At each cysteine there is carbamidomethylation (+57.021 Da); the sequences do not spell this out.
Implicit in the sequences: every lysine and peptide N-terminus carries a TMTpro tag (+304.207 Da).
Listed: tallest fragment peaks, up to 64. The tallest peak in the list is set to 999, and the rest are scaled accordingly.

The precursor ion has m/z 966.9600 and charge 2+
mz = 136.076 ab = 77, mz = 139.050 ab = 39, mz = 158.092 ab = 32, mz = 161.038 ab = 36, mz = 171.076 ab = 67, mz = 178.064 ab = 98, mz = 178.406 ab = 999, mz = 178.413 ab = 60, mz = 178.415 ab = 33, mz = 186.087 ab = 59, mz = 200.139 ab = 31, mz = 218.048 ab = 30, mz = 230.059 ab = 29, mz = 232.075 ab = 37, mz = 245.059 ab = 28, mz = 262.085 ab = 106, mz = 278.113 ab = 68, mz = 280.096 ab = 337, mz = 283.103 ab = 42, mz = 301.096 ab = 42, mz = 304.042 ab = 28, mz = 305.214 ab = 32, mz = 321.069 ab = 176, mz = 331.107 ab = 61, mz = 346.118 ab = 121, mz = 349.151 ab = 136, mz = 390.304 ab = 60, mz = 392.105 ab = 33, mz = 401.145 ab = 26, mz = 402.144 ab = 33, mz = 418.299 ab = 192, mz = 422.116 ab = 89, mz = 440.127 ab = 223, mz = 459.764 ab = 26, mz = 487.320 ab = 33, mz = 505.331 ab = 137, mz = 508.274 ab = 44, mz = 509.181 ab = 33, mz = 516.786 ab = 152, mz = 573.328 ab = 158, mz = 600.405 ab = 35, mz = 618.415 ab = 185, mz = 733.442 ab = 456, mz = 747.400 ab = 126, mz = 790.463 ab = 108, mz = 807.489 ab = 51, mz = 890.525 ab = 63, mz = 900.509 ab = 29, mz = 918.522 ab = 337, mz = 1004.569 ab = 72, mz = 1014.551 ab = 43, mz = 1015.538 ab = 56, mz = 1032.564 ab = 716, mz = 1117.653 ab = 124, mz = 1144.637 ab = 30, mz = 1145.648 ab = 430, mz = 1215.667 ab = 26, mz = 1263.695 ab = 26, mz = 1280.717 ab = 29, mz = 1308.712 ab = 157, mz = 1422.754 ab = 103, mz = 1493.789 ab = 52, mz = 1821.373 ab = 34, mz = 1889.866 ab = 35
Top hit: LSLDGQNIYNACCT
Est. probability: 99%
Chemical formula: C74[13C]7H130N20[15N]2O28S2; Matched intensity: 68%; Backbone bonds with an ion: 12 of 13; Protein match: Polypyrimidine tract-binding protein 1 (PTBP1, P26599); Peptide ends: one end was not made by the enzyme; Stretches of unproven order: C13-T14
Annotation: 136.076 -> immonium Y; 158.092 -> GQ-CO internal; 186.087 -> GQ internal; 232.075 -> AC internal; 262.085 -> y2-H2O; 278.113 -> YN internal; 280.096 -> y2; 305.214 -> intact tag; 321.069 -> CC internal; 346.118 -> NAC internal; 349.151 -> YNA internal; 390.304 -> a1; 392.105 -> ACC internal; 418.299 -> b1; 422.116 -> y3-H2O; 440.127 -> y3; 487.320 -> b2-H2O; 505.331 -> b2; 509.181 -> YNAC internal; 600.405 -> b3-H2O; 618.415 -> b3; 733.442 -> b4; 790.463 -> b5; 890.525 -> a6; 900.509 -> b6-H2O; 918.522 -> b6; 1004.569 -> a7; 1014.551 -> b7-H2O; 1015.538 -> b7-NH3; 1032.564 -> b7; 1117.653 -> a8; 1145.648 -> b8; 1280.717 -> a9; 1308.712 -> b9; 1422.754 -> b10; 1493.789 -> b11

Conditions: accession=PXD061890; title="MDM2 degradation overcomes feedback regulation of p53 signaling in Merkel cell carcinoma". In terms of species, the sample is from Homo sapiens. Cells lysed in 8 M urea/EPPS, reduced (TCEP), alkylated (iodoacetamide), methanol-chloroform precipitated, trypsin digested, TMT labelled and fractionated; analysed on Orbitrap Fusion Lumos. Digested with trypsin. The peptide ions were fragmented by HCD; the mass spectrometer was Orbitrap Fusion Lumos.